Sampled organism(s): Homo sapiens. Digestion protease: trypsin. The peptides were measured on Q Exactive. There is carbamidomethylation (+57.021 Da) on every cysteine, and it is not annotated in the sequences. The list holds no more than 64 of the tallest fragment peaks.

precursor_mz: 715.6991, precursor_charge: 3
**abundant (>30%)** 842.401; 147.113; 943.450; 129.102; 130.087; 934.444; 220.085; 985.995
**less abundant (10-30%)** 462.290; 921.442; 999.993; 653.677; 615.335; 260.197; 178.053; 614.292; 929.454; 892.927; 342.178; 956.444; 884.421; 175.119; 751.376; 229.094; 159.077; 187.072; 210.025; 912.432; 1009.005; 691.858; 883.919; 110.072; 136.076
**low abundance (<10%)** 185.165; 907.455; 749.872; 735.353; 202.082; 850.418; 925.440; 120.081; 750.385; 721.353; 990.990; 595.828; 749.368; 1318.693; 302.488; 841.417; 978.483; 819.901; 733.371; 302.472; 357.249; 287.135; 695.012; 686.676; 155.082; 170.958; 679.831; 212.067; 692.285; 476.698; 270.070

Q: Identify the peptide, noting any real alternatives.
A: ADDANVVRDRDLEVDTTLK
Match probability: 0.98

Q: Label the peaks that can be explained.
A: 147.113 = y1, 260.197 = y2, 462.290 = y4, 615.335 = y16+++, 653.677 = y17+++, 187.072 = b2, 841.417 = b8, 956.444 = b9, 614.292 = b11++, 735.353 = b13++, 842.401 = b15++, 892.927 = b16++, 943.450 = b17++, 999.993 = b18++, 129.102 = y1-H2O, 130.087 = y1-NH3, 883.919 = b16-H2O++, 934.444 = b17-H2O++, 990.990 = b18-H2O++, 159.077 = a2, 884.421 = b16-H2O++ isotope